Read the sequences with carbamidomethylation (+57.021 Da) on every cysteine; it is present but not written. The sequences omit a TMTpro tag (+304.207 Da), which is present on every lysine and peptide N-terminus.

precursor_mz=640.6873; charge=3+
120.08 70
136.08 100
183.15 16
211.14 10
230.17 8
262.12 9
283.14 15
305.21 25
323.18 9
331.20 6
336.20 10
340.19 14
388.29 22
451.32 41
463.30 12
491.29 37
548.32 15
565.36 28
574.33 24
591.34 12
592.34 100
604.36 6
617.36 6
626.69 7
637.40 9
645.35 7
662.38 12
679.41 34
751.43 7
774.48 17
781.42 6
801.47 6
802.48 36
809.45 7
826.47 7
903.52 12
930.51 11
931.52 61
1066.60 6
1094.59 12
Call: WTPIEYFNNK - near certain
Modified residues: only the fixed ones; Monoisotopic mass: 1919.0438 Da; Mass error: -2.0 ppm; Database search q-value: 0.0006; Protein: Unconventional myosin-Ie (MYO1E, Q12965); Location: 435-444; Taxon: Homo sapiens; Observed mass: 1919.040 Da; Stretches of unproven order: P3-I4
Fragment ions:
120.08 70 imm(F)
136.08 100 imm(Y)
183.15 16 internal-PI-28
211.14 10 internal-PI
230.17 8 ?
262.12 9 internal-FN
283.14 15 ?
305.21 25 tag ion
323.18 9 ?
331.20 6 ?
336.20 10 ?
340.19 14 internal-PIE
388.29 22 ?
451.32 41 y1
463.30 12 a1
491.29 37 b1
548.32 15 ?
565.36 28 y2
574.33 24 b2-18
591.34 12 ?
592.34 100 b2
604.36 6 ?
617.36 6 ?
626.69 7 ?
637.40 9 ?
645.35 7 ?
662.38 12 y3-17
679.41 34 y3
751.43 7 ?
774.48 17 a4
781.42 6 ?
801.47 6 ?
802.48 36 b4
809.45 7 y4-17
826.47 7 y4
903.52 12 a5
930.51 11 ?
931.52 61 b5
1066.60 6 ?
1094.59 12 b6

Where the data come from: Species: Homo sapiens. Urea lysis, LysC/trypsin digestion, HLB desalting, TMT labelling with a pooled internal standard per batch, high-pH reversed-phase offline fractionation, nano C18 180-min gradient, data-dependent HCD MS/MS on Orbitrap Astral. The sample: run type: fraction series; material: spinal cord tissue; extract: high-pH reversed-phase peptide fraction; fraction: 25. The protein sample was treated with trypsin for digestion. How were the spectra acquired? On Orbitrap Astral, using HCD.